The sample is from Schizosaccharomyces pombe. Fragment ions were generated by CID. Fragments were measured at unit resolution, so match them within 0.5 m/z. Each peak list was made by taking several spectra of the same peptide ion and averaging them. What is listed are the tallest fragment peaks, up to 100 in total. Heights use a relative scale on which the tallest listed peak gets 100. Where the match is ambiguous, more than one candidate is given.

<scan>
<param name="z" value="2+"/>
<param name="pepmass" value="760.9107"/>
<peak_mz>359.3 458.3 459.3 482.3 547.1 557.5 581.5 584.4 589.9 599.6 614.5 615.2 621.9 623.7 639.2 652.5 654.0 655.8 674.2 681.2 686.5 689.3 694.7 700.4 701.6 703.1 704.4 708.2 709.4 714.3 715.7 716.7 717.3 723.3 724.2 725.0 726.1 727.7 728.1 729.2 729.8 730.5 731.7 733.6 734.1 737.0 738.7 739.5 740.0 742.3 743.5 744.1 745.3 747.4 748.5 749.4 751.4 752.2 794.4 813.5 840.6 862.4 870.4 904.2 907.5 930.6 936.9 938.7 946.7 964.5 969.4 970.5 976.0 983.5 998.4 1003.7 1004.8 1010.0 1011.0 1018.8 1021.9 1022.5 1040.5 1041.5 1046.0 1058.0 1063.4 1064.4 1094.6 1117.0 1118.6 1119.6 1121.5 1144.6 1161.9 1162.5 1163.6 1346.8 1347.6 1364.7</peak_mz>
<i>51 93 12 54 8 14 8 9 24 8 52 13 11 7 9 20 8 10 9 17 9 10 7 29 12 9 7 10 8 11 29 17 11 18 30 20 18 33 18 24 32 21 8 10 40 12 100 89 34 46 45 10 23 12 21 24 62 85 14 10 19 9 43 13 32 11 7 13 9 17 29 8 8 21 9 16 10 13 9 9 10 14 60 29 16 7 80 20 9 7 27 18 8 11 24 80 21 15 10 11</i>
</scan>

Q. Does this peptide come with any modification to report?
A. Yes. Modification entry: oxidation on M1.

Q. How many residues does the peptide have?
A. 13 amino acid residues.

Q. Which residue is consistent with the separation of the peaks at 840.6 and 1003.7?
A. A gap of 163.1 fits tyrosine (Y), residue mass 163.1.

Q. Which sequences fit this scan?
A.
1. M(ox)QELYLLGVVPSR | 99%

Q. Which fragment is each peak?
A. y3 359.3 | y4 458.3 | y4 isotope 459.3 | y5 557.5 | y6 614.5 | y11++ 623.7 | b5 681.2 | y7 727.7 | parent-H2O++ 752.2 | b6 794.4 | y8 840.6 | b7 907.5 | b8 964.5 | y9 1003.7 | y9 isotope 1004.8 | b9 1063.4 | b9 isotope 1064.4 | b10-H2O 1144.6 | b10 1162.5 | b10 isotope 1163.6 | b12 1346.8

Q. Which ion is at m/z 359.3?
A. The peak at m/z 359.3 comes from y3, that is, the last 3 residues (PSR), charge 1+.

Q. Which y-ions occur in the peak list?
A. y3, y4, y5, y6, y7, y8, y9 and y11.

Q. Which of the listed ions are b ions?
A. b5, b6, b7, b8, b9, b10 and b12.